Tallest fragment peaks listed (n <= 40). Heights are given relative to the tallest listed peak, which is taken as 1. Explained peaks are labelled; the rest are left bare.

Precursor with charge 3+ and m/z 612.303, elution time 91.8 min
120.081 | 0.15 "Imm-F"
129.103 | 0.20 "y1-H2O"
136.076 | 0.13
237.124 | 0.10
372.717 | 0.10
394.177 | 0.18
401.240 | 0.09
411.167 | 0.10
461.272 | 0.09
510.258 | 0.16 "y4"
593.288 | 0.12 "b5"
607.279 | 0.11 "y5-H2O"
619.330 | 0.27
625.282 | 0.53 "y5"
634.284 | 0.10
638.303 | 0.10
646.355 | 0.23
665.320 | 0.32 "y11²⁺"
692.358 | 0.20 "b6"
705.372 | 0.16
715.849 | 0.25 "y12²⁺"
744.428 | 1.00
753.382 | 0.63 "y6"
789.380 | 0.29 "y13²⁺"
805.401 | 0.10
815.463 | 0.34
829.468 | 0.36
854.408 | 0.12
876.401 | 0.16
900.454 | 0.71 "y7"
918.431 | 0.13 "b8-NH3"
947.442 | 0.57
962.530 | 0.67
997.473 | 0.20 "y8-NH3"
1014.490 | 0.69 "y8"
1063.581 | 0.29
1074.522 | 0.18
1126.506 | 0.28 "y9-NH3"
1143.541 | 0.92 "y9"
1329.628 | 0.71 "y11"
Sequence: KEFTSVENFKDEFSK
Reliability: 0.99
Modified residues: none
Chemical formula: C83H123N19O28
Intensity explained: 55%
Cleavages seen: 10 of 14
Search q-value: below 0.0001
Neutral mass: 1833.887 Da
Order taken from the database: K1-E2, E12-K15

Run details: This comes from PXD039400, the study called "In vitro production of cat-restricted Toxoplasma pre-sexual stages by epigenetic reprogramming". Species listed for the study: Homo sapiens and Toxoplasma gondii RH. enzyme=trypsin. The data come from Q Exactive HF.